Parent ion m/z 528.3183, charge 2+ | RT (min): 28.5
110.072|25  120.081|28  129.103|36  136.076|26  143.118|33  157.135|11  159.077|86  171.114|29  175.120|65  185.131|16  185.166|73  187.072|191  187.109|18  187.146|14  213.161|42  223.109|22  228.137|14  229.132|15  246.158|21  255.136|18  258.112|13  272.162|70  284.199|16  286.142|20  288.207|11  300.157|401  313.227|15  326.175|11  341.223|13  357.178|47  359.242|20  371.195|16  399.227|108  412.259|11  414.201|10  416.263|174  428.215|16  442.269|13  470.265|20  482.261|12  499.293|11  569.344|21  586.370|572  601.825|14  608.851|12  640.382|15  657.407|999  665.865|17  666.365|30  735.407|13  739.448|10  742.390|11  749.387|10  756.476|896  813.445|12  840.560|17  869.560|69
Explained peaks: 175.120 -> y1, 246.158 -> y2, 359.242 -> y3, 416.263 -> y4, 586.370 -> y6, 657.407 -> y7, 756.476 -> y8, 869.560 -> y9, 187.072 -> b2, 300.157 -> b3, 399.227 -> b4, 470.265 -> b5, 229.132 -> y2-NH3, 569.344 -> y6-NH3, 640.382 -> y7-NH3, 739.448 -> y8-NH3, 159.077 -> a2, 272.162 -> a3, 442.269 -> a5, 143.118 -> int(VA-CO), 157.135 -> int(AI-CO), 171.114 -> int(VA), 185.131 -> int(AI), 185.166 -> int(IV-CO), 213.161 -> int(IV), 228.137 -> int(VAG), 284.199 -> int(AIV), 341.223 -> int(IVAG)
Likeliest peptide: DAIVAGIGLAR [99%]
Modified residues: none; Formula: C46H82N14O14; Calculated mass: 1054.6135 Da; Precursor mass error: +8.1 ppm; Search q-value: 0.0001; Protein match: Pyridoxine 5'-phosphate synthase (pdxJ, Q3V891); Protein positions: 171-181; Neutral mass: 1054.622 Da

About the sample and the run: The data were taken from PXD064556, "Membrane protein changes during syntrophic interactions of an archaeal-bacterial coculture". Species in the dataset: Nitratidesulfovibrio vulgaris str. Hildenborough and Methanococcus maripaludis S2. The sample: material: whole cells; medium: CCMA medium, anaerobic, 37 °C; time: stationary phase. The enzyme used for digestion was trypsin. Instrument and fragmentation method: Orbitrap Exploris 480, HCD.